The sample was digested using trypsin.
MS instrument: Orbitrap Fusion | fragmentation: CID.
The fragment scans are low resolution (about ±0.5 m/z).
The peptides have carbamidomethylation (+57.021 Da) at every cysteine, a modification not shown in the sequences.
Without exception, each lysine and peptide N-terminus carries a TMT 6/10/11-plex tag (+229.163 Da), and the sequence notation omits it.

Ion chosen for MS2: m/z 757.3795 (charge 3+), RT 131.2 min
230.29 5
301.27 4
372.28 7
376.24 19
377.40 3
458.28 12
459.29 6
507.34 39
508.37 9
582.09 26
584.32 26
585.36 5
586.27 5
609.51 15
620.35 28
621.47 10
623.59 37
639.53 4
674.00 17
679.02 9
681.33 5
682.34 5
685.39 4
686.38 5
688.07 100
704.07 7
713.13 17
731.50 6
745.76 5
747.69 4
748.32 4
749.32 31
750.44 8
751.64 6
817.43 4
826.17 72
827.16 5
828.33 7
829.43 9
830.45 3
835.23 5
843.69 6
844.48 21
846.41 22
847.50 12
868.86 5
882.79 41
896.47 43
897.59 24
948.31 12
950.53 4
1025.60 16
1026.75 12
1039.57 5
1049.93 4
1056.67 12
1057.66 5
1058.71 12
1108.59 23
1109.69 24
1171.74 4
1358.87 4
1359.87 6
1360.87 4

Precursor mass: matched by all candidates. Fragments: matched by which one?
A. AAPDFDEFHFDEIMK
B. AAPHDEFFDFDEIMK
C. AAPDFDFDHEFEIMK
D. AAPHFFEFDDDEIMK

Choose C, AAPDFDFDHEFEIMK.

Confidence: almost certain, 99%
Explained peaks:
b1: 301.27
b2: 372.28
y1: 376.24
y1 13C: 377.40
y2: 507.34
y2 13C: 508.37
y7^2+: 582.09
b4: 584.32
b4 13C: 585.36
y3: 620.35
y3 13C: 621.47
b9^2+: 623.59
y8^2+: 639.53
b10-H2O^2+: 679.02
b10^2+: 688.07
y9^2+: 713.13
y4: 749.32
y4 13C: 750.44
b12^2+: 826.17
b6-H2O: 828.33
b6-NH3: 829.43
b6-NH3 13C: 830.45
b6: 846.41
b6 13C: 847.50
b13^2+: 882.79
y5: 896.47
y5 13C: 897.59
b14^2+: 948.31
y6: 1025.60
y6 13C: 1026.75
b8: 1108.59